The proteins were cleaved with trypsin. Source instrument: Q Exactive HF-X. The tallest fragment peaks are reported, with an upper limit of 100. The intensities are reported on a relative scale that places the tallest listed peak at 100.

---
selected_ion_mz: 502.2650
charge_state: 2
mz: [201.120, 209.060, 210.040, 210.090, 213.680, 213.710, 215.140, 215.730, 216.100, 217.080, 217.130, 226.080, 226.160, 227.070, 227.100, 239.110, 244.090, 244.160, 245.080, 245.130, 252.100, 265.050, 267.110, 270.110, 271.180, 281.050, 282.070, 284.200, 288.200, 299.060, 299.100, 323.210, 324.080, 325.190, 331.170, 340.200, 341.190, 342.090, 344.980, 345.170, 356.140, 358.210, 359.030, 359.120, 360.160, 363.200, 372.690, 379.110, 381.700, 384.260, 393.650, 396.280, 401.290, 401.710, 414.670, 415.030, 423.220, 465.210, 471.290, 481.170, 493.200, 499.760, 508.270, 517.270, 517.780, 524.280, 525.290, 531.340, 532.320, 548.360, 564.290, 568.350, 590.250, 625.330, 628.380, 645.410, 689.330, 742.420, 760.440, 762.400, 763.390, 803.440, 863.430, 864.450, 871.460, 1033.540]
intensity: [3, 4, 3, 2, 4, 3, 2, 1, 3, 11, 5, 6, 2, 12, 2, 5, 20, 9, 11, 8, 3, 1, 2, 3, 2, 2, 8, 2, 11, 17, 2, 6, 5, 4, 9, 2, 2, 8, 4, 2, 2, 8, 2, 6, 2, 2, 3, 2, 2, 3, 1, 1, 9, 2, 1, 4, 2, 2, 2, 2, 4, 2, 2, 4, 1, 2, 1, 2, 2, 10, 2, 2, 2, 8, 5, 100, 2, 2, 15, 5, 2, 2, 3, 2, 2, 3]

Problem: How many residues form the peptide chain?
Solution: Number of residues: 8.

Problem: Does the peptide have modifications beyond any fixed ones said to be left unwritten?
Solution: Modifications to report: none.

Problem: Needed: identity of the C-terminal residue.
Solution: R, that is, arginine.

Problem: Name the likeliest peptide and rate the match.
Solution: DQDPFLLR
Confidence: 99%

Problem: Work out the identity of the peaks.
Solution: [(216.100, "a2"), (226.080, "b2-H2O"), (227.070, "b2-NH3"), (244.090, "b2"), (245.130, "int PF"), (271.180, "y2-NH3"), (288.200, "y2"), (323.210, "y5²⁺"), (342.090, "b3-NH3"), (359.120, "b3"), (360.160, "int DPF"), (384.260, "y3-NH3"), (401.290, "y3"), (548.360, "y4"), (628.380, "y5-NH3"), (645.410, "y5"), (742.420, "y6-H2O"), (760.440, "y6"), (871.460, "y7-NH3")]

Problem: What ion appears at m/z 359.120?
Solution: Ion: b3. m/z: 359.120. Corresponds to the first 3 residues (DQD), charge 1+.

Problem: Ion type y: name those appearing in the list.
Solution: y2, y3, y4, y5 and y6.